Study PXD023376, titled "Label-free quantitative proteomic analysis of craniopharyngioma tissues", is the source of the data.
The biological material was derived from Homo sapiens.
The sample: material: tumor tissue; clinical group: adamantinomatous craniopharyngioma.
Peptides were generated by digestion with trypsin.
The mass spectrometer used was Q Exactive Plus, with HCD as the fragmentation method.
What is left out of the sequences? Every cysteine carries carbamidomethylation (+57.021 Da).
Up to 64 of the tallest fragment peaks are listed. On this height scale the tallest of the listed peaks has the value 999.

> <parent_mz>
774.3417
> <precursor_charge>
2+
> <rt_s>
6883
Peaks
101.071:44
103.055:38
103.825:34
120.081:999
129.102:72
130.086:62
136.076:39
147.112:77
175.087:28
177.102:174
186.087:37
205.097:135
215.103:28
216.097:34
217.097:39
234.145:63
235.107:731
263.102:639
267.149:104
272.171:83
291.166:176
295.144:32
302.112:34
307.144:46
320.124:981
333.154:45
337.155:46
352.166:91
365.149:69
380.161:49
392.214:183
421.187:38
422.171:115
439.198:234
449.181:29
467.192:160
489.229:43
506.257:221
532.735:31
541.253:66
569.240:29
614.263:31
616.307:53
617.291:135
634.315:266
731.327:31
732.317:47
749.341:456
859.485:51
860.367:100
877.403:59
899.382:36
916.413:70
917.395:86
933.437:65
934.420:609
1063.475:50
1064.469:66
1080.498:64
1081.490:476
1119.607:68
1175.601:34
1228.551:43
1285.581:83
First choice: DFGFFGQN(deam)QNTGSK
Match confidence: 99%
Molecular formula: C68H94N18O24
Theoretical neutral mass: 1546.6688 Da
Precursor error: +0.0 ppm
Backbone bonds with an ion: 12 of 13
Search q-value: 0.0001
Source protein: DnaJ homolog subfamily B member 9 (DNAJB9, Q9UBS3)
Residues: 121-134
Species: Homo sapiens
Residues whose order the peaks leave open: D1-F2
Peak assignments:
- 120.081: immonium F
- 320.124: b3
- 235.107: a2
- 263.102: b2
- 934.420: y9
- 1081.490: y10
- 749.341: y7
- 634.315: y6
- 439.198: a4
- 506.257: y5
- 392.214: y4
- 291.166: y3
- 177.102: internal-FG-CO
- 467.192: b4
- 205.097: internal-FG
- 617.291: y6-NH3
- 267.149: internal-FF-CO
- 860.367: y8-NH3
- 352.166: internal-FGF
- 917.395: y9-NH3
- 1285.581: y12
- 147.112: y1
- 129.102: y1-H2O
- 916.413: y9-H2O
- 541.253: y10++
- 1064.469: y10-NH3
- 234.145: y2
- 130.086: y1-NH3
- 877.403: y8
- 616.307: y6-H2O
- 1063.475: y10-H2O
- 732.317: y7-NH3
- 333.154: internal-FGQ
- 101.071: immonium Q
- 1228.551: y11
- 489.229: y5-NH3
- 186.087: internal-GQ
- 302.112: b3-H2O
- 216.097: internal-NT
- 295.144: internal-FF
- 532.735: y10-NH3++
- 614.263: b5
- 731.327: y7-H2O
- 449.181: b4-H2O